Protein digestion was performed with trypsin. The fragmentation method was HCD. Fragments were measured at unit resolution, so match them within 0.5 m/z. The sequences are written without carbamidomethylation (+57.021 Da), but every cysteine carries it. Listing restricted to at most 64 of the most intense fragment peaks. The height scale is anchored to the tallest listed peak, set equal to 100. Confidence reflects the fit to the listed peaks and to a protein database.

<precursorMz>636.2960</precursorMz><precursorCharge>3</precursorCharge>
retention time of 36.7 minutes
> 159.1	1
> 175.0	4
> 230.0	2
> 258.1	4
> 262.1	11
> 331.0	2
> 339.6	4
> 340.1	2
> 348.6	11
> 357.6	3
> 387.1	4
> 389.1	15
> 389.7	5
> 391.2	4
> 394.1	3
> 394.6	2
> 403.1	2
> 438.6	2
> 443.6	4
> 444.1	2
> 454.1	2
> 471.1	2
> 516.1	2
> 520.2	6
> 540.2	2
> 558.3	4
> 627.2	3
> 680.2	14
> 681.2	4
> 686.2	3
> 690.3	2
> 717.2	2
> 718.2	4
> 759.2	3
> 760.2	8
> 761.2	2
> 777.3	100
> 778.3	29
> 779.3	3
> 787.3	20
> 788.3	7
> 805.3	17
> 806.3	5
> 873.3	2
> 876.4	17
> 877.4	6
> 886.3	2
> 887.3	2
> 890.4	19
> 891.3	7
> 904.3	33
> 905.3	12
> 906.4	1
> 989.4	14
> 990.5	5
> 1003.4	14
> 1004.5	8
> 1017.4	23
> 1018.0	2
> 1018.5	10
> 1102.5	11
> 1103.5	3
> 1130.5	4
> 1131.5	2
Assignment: QRGESCSVLLPCEESR
Estimated confidence: firm
Runners-up: n/a
Molecular formula: C75H127N25O29S2; Monoisotopic mass: 1905.8673 Da; Error: -0.6 ppm; Bonds covered: 12 of 15; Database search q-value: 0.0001; Order not fixed by the main ion series: Q1-E4
Matched peaks: 777.3 y6, 904.3 b8, 778.3 y6 M+1, 1017.4 b9, 787.3 b7-H2O, 890.4 y7, 805.3 b7, 876.4 a8, 389.1 y6^2, 989.4 a9, 680.2 y5, 1003.4 y8, 905.3 b8 M+1, 1102.5 y9, 262.1 y2, 1004.5 y8 M+1, 760.2 y6-NH3, 891.3 y7 M+1, 520.2 y4, 806.3 b7 M+1, 681.2 y5 M+1, 175.0 y1, 391.2 y3, 1130.5 b10, 558.3 b5, 718.2 b6, 759.2 y6-H2O, 1103.5 y9 M+1, 887.3 b8-NH3, 1131.5 b10 M+1, 403.1 b7^2, 471.1 b4, 761.2 y6-NH3 M+1